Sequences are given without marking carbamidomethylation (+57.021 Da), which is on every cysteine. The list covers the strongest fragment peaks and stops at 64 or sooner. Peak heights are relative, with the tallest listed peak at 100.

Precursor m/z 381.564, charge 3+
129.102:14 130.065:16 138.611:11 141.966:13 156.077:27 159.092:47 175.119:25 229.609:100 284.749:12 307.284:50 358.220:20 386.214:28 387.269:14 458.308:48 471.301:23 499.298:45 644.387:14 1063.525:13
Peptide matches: {"RSAALWALVR": 0.99}
Mods: none; Chemical formula: C52H87N17O12; Monoisotopic mass: 1141.6720 Da; Matched intensity: 51%; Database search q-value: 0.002; Observed mass: 1141.670 Da; Order not shown by the fragments: R1-A4, L8-V9
Matched peaks: imm W = 159.092 | y1 = 175.119 | a4 = 358.220 | b4 = 386.214 | y3 = 387.269 | y4 = 458.308 | a5 = 471.301 | b5 = 499.298 | y5 = 644.387

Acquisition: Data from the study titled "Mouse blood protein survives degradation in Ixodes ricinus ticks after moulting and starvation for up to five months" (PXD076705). Derived from Ixodes ricinus. The study asks whether mouse blood proteins taken up by Ixodes ricinus larvae persist through moulting into nymphs and during later starvation, which is relevant to alpha-Gal sensitisation by ticks. Larvae were fed on mice and moulted into nymphs, and pooled nymphs were analysed at 0, 10 and 20 weeks of starvation. Unfed larvae served as the negative control. Sample conditions: material: whole tick protein extract (pooled ticks). Protein cleavage by trypsin. Mass spectrometer: Q Exactive HF. Fragmentation method: HCD.